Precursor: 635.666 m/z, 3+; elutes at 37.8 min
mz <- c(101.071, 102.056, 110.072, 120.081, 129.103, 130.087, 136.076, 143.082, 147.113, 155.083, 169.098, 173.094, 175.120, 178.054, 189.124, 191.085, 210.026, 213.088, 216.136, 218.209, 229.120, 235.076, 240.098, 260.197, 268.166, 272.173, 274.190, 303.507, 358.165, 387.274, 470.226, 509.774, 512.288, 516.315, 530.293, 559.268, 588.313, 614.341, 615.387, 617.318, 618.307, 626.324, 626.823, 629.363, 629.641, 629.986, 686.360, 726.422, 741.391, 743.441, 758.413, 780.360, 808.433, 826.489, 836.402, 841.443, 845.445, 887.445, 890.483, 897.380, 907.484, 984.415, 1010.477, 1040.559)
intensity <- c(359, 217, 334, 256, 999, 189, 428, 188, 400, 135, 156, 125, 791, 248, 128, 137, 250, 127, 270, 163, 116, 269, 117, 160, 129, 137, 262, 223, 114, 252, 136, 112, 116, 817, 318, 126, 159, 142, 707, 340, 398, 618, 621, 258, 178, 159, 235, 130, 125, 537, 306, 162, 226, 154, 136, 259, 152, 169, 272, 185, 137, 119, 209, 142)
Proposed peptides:
* SKQSVVEEQM[+15.9949]QVEIVR (99%)
PTMs: oxidation on M10
Formula: C79H137N23O29S
Intensity explained: 40%
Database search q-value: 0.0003
Protein: Flotillin family protein (KB449_15910, A0ABT6TI35)
Observed mass: 1903.976 Da
What each peak is: 101.071 -> imm Q; 102.056 -> imm E; 175.120 -> y1; 216.136 -> b2; 274.190 -> y2; 358.165 -> internal VEE; 387.274 -> y3; 509.774 -> y8^2; 512.288 -> b5-H2O; 516.315 -> y4; 530.293 -> b5; 615.387 -> y5; 629.363 -> b6; 629.986 -> precursor-NH3^3; 726.422 -> y6-NH3; 741.391 -> b7-NH3; 743.441 -> y6; 758.413 -> b7; 826.489 -> y7-CH4SO; 845.445 -> y14^2; 887.445 -> b8; 890.483 -> y7

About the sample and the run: Origin (species): Cohnella sp. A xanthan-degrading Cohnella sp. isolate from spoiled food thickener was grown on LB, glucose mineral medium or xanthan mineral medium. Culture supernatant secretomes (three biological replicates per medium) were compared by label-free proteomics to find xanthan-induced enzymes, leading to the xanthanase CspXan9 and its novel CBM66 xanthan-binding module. Experimental condition: strain: 56 VKM B-36720; genome: JAZDQE000000000; material: culture supernatant (secretome); extract: in-gel tryptic digest. Protease: trypsin. Instrument and fragmentation method: Q Exactive HF, HCD.